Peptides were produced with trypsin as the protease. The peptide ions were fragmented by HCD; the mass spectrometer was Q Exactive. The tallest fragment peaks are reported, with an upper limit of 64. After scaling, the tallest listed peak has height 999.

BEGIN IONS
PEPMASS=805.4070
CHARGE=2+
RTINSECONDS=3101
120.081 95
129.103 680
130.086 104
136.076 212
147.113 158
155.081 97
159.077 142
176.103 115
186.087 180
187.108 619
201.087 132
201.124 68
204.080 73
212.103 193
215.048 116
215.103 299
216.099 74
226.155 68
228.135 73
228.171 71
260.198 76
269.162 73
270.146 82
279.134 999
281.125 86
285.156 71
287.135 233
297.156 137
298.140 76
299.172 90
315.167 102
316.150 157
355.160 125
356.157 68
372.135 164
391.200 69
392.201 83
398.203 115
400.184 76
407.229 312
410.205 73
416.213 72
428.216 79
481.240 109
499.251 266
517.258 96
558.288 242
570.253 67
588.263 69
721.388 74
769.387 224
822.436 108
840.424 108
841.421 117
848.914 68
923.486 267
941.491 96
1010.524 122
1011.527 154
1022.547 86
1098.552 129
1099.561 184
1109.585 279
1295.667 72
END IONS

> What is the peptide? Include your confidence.
DVTGQSVTTGGTVKPY
Confidence: 0.99

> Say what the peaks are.
- 279.134: y(2)
- 407.229: y(3)
- 721.388: y(7)
- 822.436: y(8)
- 923.486: y(9)
- 1022.547: y(10)
- 1109.585: y(11)
- 215.103: b(2)
- 316.150: b(3)
- 588.263: b(6)
- 298.140: b(3)-H2O
- 355.160: b(4)-H2O
- 570.253: b(6)-H2O
- 187.108: a(2)
- 216.099: int. TGG
- 287.135: int. TGQ
- 297.156: int. QSV-H2O
- 315.167: int. QSV
- 416.213: int. QSVT
- 136.076: immonium Y

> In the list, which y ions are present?
y2, y3, y7, y8, y9, y10 and y11.

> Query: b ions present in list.
b2, b3 and b6.

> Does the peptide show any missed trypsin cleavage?
It has none.